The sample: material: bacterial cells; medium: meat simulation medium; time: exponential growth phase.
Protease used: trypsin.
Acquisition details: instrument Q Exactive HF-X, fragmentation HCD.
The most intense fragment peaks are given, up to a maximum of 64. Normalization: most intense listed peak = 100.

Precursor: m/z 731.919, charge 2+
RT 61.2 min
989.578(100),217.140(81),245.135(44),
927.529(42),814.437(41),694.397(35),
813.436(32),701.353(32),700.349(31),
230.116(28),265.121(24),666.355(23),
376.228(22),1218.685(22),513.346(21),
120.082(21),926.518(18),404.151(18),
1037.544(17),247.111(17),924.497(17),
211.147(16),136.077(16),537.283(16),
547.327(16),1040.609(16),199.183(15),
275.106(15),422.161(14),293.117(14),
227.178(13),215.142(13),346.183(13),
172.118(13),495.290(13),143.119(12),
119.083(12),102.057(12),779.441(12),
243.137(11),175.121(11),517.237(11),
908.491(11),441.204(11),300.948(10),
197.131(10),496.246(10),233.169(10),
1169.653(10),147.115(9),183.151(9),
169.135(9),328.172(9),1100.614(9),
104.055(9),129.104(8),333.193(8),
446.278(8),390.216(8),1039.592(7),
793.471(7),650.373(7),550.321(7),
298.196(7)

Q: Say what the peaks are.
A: 147.115 (y1); 496.246 (y4); 666.355 (y6); 779.441 (y7); 989.578 (y9); 495.290 (y9^2+); 1218.685 (y11); 245.135 (b2); 346.183 (b3); 129.104 (y1-H2O); 1100.614 (y10-NH3); 550.321 (y10-H2O^2+); 328.172 (b3-H2O); 217.140 (a2); 104.055 (imm(M)); 120.082 (imm(F))

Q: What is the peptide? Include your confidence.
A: MITQPLIGLFSDK (prob. 90%)

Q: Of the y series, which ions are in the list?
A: y1, y4, y6, y7, y9 and y11.